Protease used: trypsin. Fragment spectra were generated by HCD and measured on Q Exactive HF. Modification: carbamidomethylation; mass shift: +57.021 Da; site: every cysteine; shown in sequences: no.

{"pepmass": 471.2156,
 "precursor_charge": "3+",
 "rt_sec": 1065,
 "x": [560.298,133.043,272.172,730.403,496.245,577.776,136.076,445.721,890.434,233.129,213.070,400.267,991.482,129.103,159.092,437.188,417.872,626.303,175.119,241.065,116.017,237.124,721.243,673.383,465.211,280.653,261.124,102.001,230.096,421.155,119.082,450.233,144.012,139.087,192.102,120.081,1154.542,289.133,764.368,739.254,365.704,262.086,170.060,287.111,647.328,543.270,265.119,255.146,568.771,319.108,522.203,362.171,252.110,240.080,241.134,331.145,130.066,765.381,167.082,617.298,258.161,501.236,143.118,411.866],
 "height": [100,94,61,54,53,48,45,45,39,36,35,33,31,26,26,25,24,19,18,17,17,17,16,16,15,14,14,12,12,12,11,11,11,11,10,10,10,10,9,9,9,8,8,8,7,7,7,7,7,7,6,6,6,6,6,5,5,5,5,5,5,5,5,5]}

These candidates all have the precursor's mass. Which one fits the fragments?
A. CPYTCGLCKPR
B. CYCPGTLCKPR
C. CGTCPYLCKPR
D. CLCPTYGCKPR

A fits best.

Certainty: confident, 99%
Peaks accounted for:
- y(1), 175.119
- y(2), 272.172
- y(3), 400.267
- y(4), 560.298
- y(4) 2+, 280.653
- y(5), 673.383
- y(6), 730.403
- y(6) 2+, 365.704
- y(7), 890.434
- y(7) 2+, 445.721
- y(8), 991.482
- y(8) 2+, 496.245
- y(9), 1154.542
- y(9) 2+, 577.776
- y(10) 2+, 626.303
- y(10) 3+, 417.872
- b(3), 421.155
- b(4), 522.203
- b(6), 739.254
- y(2)-NH3, 255.146
- y(4)-NH3, 543.270
- y(9)-H2O 2+, 568.771
- y(10)-H2O 2+, 617.298
- b(2)-H2O, 240.080
- b(6)-H2O, 721.243
- a(1), 133.043
- a(2), 230.096
- precursor-H2O 3+, 465.211
- internal PY-CO, 233.129
- internal YT-CO, 237.124
- internal PY, 261.124
- internal TC, 262.086
- internal YT, 265.119
- internal CK, 289.133
- internal TCG, 319.108
- internal CGL, 331.145
- internal PYT, 362.171
- Y immonium, 136.076